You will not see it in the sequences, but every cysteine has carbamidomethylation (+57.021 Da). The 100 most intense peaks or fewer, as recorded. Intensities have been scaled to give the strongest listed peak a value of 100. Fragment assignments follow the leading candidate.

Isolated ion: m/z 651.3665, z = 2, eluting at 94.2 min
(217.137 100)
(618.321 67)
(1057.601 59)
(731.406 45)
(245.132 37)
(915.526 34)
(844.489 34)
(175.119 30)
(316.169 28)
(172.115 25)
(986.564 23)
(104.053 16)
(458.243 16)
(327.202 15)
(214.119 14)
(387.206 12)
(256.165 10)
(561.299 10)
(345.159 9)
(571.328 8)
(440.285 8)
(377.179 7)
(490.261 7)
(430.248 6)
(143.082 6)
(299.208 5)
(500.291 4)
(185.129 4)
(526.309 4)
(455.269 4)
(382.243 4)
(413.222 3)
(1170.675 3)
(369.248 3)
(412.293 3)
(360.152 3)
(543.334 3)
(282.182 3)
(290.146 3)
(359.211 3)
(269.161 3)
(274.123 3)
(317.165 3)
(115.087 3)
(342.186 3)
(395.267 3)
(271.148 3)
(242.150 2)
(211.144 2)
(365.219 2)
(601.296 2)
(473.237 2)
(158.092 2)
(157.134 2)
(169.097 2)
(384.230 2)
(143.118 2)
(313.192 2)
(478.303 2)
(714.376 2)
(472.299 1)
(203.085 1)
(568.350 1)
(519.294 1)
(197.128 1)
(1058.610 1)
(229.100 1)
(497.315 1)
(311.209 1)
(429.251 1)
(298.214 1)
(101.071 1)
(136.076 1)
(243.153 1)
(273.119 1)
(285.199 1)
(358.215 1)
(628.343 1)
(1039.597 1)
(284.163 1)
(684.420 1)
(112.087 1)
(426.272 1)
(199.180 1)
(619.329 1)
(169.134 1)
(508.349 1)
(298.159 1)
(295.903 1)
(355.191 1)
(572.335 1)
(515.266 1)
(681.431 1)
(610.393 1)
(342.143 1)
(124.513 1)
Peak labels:
mz,ion
175.119,y1
290.146,y2
377.179,y3
490.261,y4
561.299,y5
618.321,y6
731.406,y7
844.489,y8
915.526,y9
986.564,y10
1057.601,y11
1170.675,y12
245.132,b2
316.169,b3
387.206,b4
458.243,b5
571.328,b6
158.092,y1-NH3
273.119,y2-NH3
360.152,y3-NH3
473.237,y4-NH3
601.296,y6-NH3
714.376,y7-NH3
1039.597,y11-H2O
298.159,b3-H2O
217.137,a2
359.211,a4
430.248,a5
543.334,a6
115.087,internal-AA-CO
143.082,internal-AA
157.134,internal-IA-CO
185.129,internal-IA
214.119,internal-AAA
242.150,internal-LGA
256.165,internal-IAA
298.214,internal-ALL
327.202,internal-IAAA
369.248,internal-AALL
104.053,imm M
112.087,imm R-NH3
243.153,internal-LGA isotope
572.335,b6 isotope
619.329,y6 isotope
1058.610,y11 isotope
Top candidate: MIAAALLGALSDR - high
Modified residues: none
Chemical formula: C56H100N16O17S
Calculated mass: 1300.7173 Da
Precursor error: +0.9 ppm
Matched intensity: 84%
Bonds covered: 12 of 12
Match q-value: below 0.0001

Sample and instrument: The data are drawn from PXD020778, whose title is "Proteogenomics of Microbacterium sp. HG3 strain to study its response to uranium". organism=Microbacterium sp. Digestion was done with trypsin. Acquisition was done on Q Exactive HF.